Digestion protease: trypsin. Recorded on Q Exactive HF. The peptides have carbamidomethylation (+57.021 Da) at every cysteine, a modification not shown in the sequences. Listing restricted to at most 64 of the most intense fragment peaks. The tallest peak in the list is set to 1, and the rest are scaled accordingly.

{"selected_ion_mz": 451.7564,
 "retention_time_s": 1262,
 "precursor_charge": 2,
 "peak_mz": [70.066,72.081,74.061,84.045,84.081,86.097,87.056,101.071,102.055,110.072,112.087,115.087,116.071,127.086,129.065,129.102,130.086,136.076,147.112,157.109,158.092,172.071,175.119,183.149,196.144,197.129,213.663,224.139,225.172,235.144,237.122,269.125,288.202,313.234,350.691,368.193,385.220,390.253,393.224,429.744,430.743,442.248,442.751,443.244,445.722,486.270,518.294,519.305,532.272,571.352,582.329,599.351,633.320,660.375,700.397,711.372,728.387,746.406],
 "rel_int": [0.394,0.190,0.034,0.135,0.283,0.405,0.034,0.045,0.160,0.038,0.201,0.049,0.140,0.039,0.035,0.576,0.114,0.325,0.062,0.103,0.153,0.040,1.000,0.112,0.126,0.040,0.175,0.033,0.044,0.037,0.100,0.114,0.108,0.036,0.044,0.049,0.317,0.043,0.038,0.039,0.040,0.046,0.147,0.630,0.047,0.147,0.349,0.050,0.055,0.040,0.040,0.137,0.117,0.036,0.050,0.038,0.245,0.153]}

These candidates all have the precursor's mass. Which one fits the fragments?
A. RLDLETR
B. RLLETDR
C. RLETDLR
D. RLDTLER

Which one? D, RLDTLER.

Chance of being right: 99%
Assigned peaks: 175.12 is y1, 443.24 is parent-NH3 2+, 86.10 is imm L/I, 518.29 is y4, 385.22 is b3, 728.39 is b6, 112.09 is imm R-NH3, 102.06 is imm E, 158.09 is y1-NH3, 746.41 is y6, 442.75 is parent-H2O 2+, 486.27 is b4, 599.35 is b5, 84.05 is imm E-H2O, 633.32 is y5, 157.11 is y1-H2O, 700.40 is a6, 368.19 is b3-NH3, 582.33 is b5-NH3, 711.37 is b6-NH3, 74.06 is imm T